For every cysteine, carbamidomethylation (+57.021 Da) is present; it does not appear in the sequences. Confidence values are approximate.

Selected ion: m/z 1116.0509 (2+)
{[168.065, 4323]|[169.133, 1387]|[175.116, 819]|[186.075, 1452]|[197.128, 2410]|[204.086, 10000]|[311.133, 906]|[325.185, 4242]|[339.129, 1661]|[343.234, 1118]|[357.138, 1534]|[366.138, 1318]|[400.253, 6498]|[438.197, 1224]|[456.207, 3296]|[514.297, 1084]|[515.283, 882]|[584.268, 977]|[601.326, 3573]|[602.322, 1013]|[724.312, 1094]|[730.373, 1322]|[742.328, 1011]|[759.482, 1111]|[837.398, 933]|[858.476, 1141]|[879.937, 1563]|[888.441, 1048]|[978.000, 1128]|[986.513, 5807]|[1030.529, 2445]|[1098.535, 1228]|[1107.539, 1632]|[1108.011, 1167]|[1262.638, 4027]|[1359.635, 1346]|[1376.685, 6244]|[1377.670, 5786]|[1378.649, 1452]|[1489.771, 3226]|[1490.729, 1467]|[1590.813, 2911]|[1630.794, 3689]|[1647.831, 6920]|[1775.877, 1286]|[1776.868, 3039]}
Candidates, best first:
#1 GDSPVQGTINFEQKESNGPVK (confidence 99%)
Formula: C95H151N27O35
Error: +0.3 ppm
Matched intensity: 67%
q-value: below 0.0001
Protein's organism: Macaca mulatta
Neutral mass: 2230.087 Da
Residues whose order the peaks leave open: G1-P4, F11-E12, P19-K21
Annotation: y3 +PVK (343.234), y4 +G (400.253), y5 +N (514.297), y6 +S (601.326), y7 +E (730.373), y8 +K (858.476), y9 +Q (986.513), y11 +FE (1262.638), y12 +N (1376.685), y13 +I (1489.771), y14 +T (1590.813), y15 +G (1647.831), y16 +Q (1775.877), y16 2+ (888.441), b4 (357.138), b5 +V (456.207), b6 +Q (584.268), b8 +GT (742.328), b15 (1630.794), y12-NH3 (1359.635), y16-NH3 2+ (879.937), y18-NH3 2+ (978.000), b4-H2O (339.129), b5-H2O (438.197), b8-H2O (724.312), b9-H2O (837.398), b11-H2O (1098.535), precursor-NH3 2+ (1107.539), int. PV-CO (169.133), int. PV (197.128), int. PVQ (325.185)

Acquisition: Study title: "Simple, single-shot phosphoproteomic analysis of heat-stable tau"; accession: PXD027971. Species in the dataset: Macaca mulatta and Rattus norvegicus. Recorded for this sample: material: dorsolateral prefrontal cortex; time: 28.6 years of age; age group: aged; extract: heat-stable fraction, total lysate (unenriched). Digestion enzyme: trypsin. Tandem mass spectra were obtained on Q Exactive.